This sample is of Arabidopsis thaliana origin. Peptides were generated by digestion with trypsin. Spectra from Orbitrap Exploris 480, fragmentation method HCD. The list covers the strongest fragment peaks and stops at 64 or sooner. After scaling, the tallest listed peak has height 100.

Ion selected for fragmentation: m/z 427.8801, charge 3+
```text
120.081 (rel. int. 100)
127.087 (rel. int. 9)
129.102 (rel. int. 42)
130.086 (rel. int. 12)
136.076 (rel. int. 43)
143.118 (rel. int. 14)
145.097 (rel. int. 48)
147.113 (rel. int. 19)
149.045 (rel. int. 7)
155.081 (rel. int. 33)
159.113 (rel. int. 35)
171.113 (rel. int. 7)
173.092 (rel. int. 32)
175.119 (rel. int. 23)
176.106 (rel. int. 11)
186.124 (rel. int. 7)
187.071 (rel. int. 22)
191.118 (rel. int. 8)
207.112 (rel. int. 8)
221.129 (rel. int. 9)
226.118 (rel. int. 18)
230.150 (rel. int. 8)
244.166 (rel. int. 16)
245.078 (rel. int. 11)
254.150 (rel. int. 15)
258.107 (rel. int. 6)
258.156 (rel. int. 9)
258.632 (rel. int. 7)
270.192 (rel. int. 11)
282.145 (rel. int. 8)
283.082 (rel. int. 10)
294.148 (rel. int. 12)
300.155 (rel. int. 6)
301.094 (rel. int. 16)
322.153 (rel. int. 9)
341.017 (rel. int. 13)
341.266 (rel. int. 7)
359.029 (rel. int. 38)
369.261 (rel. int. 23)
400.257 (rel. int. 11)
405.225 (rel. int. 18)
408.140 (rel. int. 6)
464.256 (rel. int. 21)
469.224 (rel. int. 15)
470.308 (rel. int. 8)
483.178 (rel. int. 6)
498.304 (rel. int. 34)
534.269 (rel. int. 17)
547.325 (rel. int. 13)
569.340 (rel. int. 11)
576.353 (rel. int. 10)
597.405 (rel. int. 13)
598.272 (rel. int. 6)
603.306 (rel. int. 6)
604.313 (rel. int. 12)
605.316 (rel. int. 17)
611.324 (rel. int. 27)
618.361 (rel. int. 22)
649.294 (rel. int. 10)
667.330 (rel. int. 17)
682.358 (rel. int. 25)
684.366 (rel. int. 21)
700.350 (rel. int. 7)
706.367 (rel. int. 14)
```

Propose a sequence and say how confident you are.
RIVEADEFM(+15.99)R (high, 99%)

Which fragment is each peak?
120.081 Imm-F, 498.304 b4, 369.261 b3, 175.119 y1, 684.366 b6, 405.225 y3-CH4SO, 534.269 y4-CH4SO, 469.224 y3, 270.192 b2, 569.340 b5, 649.294 y5-CH4SO, 322.153 y2, 127.087 b2-NH3++, 258.156 y2-CH4SO, 470.308 a4, 282.145 VEA-H2O internal, 341.266 a3, 300.155 VEA internal

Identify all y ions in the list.
y1, y2 and y3.

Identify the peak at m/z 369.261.
m/z 369.261 is b3: the first 3 residues (RIV), charge 1+.